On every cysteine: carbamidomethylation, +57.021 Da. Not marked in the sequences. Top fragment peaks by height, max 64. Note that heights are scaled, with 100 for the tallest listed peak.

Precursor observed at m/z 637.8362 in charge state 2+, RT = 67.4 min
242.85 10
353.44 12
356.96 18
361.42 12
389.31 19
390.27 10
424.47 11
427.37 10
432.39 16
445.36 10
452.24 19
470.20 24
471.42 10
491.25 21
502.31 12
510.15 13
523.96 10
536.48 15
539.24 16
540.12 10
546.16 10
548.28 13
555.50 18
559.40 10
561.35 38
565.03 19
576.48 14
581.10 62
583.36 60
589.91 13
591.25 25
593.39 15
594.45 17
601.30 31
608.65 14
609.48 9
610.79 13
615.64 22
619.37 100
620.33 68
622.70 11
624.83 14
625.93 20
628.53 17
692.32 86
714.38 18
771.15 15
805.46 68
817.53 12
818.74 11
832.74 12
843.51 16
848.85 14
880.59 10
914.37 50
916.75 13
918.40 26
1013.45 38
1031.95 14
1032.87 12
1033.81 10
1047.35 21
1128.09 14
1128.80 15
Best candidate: GGLELLMEAVDK
P(correct): 0.99
PTMs: none | Molecular formula: C55H95N13O19S | Mass error: -0.7 ppm | Share of listed intensity explained: 38% | Bonds covered: 9 of 11 | Precursor neutral mass: 1273.658 Da | Residues whose order the peaks leave open: D11-K12
Ion assignments:
b5-18	452.24
b5	470.20
y5	561.35
y10(2+)	581.10
b6	583.36
y6	692.32
b7	714.38
y7	805.46
b8	843.51
b9	914.37
y8	918.40
b10	1013.45
y9	1047.35

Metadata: Sample details: organism: Thraustochytrium sp; strain: ATCC 26185; material: cells; treatment: NaCl 0 g/L. Digest: trypsin. Fragmentation = CID. Fragment tolerance: 0.5 m/z.